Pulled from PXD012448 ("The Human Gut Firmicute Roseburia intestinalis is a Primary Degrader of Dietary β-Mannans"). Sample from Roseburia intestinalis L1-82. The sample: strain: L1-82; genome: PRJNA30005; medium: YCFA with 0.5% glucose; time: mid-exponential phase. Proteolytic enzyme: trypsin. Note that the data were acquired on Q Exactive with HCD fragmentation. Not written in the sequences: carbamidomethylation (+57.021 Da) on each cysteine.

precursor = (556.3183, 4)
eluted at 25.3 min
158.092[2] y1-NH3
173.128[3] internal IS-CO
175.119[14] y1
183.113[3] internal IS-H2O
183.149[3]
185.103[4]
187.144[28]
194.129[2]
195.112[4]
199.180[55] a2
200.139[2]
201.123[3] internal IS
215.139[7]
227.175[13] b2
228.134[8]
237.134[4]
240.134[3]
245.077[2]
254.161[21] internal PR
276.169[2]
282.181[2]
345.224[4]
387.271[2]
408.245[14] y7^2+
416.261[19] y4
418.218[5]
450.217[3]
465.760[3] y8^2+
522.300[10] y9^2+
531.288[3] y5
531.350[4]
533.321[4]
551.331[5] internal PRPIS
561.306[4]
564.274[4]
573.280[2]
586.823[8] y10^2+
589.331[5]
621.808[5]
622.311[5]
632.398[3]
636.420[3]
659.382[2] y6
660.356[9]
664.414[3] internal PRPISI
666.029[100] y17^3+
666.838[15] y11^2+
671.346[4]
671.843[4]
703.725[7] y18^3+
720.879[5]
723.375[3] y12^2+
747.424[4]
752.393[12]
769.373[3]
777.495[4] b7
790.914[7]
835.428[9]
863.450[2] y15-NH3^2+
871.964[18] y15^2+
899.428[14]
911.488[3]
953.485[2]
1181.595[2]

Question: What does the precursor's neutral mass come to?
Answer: 2221.244 Da, found by subtracting 1.00728 from the m/z and multiplying the difference by 4.

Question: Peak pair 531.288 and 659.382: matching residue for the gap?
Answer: The peaks are 128.094 apart, matching lysine (K) with residue mass 128.095.

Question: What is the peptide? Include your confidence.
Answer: LLPRPISICEIDRKDGAIR (98%)
Apparently also in the isolation window: TIM(ox)YSDVIR/2 at m/z 557.29, with b2 215.139, y3 387.271, y5 589.331, y6 752.393, y7 899.428